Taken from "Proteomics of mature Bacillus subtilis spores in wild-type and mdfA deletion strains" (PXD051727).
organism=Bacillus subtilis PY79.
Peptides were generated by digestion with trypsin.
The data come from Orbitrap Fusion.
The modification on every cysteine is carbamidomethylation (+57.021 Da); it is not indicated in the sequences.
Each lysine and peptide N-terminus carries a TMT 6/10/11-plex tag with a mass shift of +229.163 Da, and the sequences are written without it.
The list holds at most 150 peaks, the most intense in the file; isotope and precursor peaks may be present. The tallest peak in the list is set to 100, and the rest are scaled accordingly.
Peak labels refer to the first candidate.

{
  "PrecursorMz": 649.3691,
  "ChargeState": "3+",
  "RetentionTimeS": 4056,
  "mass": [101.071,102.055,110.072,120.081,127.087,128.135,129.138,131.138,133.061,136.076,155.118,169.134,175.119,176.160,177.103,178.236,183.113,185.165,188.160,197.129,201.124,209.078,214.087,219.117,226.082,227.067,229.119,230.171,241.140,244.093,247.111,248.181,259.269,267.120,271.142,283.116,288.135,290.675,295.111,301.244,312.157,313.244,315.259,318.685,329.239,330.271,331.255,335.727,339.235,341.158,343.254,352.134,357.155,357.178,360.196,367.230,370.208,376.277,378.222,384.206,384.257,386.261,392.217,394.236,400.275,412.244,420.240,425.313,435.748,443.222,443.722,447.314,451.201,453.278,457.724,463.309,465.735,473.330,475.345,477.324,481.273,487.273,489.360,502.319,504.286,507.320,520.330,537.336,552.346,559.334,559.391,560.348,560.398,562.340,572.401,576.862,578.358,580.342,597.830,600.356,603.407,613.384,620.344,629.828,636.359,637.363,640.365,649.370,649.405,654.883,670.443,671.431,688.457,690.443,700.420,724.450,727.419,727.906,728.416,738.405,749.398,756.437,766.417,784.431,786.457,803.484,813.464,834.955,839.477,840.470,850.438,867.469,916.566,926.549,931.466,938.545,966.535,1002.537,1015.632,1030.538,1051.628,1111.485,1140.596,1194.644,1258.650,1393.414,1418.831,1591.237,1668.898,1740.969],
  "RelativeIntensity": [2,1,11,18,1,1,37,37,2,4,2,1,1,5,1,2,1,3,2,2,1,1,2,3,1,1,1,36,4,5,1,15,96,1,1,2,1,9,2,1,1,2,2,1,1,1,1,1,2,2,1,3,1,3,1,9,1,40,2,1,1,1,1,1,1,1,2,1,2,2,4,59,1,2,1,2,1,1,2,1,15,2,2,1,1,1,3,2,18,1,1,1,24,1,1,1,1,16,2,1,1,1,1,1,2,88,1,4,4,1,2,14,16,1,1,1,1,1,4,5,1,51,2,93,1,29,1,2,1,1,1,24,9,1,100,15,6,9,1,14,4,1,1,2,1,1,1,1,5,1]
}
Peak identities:
376.277: y(1)
447.314: y(2)
560.398: y(3)
688.457: y(4)
803.484: y(5)
916.566: y(6)
1015.632: y(7)
367.230: b(1)
481.273: b(2)
241.140: b(2)^2+
580.342: b(3)
290.675: b(3)^2+
637.363: b(4)
784.431: b(5)
931.466: b(6)
1030.538: b(7)
1258.650: b(9)
629.828: b(9)^2+
670.443: y(4)-18
671.431: y(4)-17
786.457: y(5)-17
766.417: b(5)-18
384.206: b(5)-17^2+
867.469: b(6)-64
457.724: b(6)-17^2+
966.535: b(7)-64
1194.644: b(9)-64
339.235: a(1)
453.278: a(2)
552.346: a(3)
756.437: a(5)
1002.537: a(7)
649.370: p^3+
201.124: ID-28 internal
219.117: M(+15.99)V-28 internal
229.119: ID internal
244.093: DQ internal
247.111: M(+15.99)V internal
271.142: NVG internal
295.111: FM(+15.99) internal
352.134: GFM(+15.99) internal
357.178: IDQ internal
360.196: M(+15.99)VI internal
451.201: VGFM(+15.99) internal
101.071: immonium Q
110.072: immonium H
120.081: immonium F
230.171: cleaved tag
128.135: tag reporter
129.138: tag reporter
131.138: tag reporter
Proposed sequence: HNVGFM(+15.99)VIDQLAK
Reliability: 0.99
Elemental formula: C82[13C]8H146N20[15N]2O23S; Intensity explained: 75%; Neutral mass: 1945.085 Da; Order taken from the database: none